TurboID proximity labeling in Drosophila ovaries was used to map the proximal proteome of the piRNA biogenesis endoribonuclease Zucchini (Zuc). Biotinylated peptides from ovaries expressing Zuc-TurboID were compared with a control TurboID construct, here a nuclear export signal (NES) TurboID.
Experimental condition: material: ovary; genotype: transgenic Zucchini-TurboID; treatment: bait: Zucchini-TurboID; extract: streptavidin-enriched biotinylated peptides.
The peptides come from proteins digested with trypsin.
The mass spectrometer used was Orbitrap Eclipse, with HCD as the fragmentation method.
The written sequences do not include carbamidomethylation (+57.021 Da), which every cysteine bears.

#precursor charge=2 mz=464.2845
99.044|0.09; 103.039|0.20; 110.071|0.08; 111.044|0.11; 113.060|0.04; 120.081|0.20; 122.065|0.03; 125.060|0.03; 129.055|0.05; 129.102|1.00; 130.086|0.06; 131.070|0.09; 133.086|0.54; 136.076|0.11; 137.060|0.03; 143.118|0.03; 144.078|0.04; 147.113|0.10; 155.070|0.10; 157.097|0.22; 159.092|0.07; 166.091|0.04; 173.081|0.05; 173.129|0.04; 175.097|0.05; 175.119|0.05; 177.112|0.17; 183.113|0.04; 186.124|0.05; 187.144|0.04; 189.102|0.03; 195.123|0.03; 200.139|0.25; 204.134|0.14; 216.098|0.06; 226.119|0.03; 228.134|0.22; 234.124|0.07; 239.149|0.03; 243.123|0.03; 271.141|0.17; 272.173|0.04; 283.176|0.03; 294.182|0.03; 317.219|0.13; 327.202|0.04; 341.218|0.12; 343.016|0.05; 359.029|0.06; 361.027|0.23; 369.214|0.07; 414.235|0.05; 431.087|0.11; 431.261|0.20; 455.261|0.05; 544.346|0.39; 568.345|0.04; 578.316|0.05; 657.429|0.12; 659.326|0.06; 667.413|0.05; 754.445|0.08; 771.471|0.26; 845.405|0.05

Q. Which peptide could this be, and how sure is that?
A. {"GVNILNLGK": "99%"}

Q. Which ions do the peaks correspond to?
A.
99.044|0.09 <unassigned>; 103.039|0.20 <unassigned>; 110.071|0.08 <unassigned>; 111.044|0.11 <unassigned>; 113.060|0.04 <unassigned>; 120.081|0.20 <unassigned>; 122.065|0.03 <unassigned>; 125.060|0.03 <unassigned>; 129.055|0.05 <unassigned>; 129.102|1.00 <a_2+>; 130.086|0.06 <y_1-NH3+>; 131.070|0.09 <unassigned>; 133.086|0.54 <unassigned>; 136.076|0.11 <unassigned>; 137.060|0.03 <unassigned>; 143.118|0.03 <unassigned>; 144.078|0.04 <unassigned>; 147.113|0.10 <y_1+>; 155.070|0.10 <unassigned>; 157.097|0.22 <b_2+>; 159.092|0.07 <unassigned>; 166.091|0.04 <unassigned>; 173.081|0.05 <unassigned>; 173.129|0.04 <unassigned>; 175.097|0.05 <unassigned>; 175.119|0.05 <unassigned>; 177.112|0.17 <unassigned>; 183.113|0.04 <unassigned>; 186.124|0.05 <y_2-H2O+>; 187.144|0.04 <unassigned>; 189.102|0.03 <unassigned>; 195.123|0.03 <unassigned>; 200.139|0.25 <int(NI-CO)>; 204.134|0.14 <y_2+>; 216.098|0.06 <unassigned>; 226.119|0.03 <unassigned>; 228.134|0.22 <int(NI)>; 234.124|0.07 <unassigned>; 239.149|0.03 <unassigned>; 243.123|0.03 <unassigned>; 271.141|0.17 <b_3+>; 272.173|0.04 <unassigned>; 283.176|0.03 <unassigned>; 294.182|0.03 <unassigned>; 317.219|0.13 <y_3+>; 327.202|0.04 <int(VNI)>; 341.218|0.12 <int(NIL)>; 343.016|0.05 <unassigned>; 359.029|0.06 <unassigned>; 361.027|0.23 <unassigned>; 369.214|0.07 <unassigned>; 414.235|0.05 <y_4-NH3+>; 431.087|0.11 <unassigned>; 431.261|0.20 <y_4+>; 455.261|0.05 <int(NILN)>; 544.346|0.39 <y_5+>; 568.345|0.04 <unassigned>; 578.316|0.05 <unassigned>; 657.429|0.12 <y_6+>; 659.326|0.06 <unassigned>; 667.413|0.05 <unassigned>; 754.445|0.08 <y_7-NH3+>; 771.471|0.26 <y_7+>; 845.405|0.05 <unassigned>

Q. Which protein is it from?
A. Small ribosomal subunit protein uS2 (sta, P38979), residues 45 to 53; it is shared, with other genes numbering 1.

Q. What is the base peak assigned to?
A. The signal at m/z 129.102 corresponds to a_2+, namely the first 2 residues (GV), charge 1+, minus CO.

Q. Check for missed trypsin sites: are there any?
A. The peptide contains none.

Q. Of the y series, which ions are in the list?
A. y1, y2, y3, y4, y5, y6 and y7.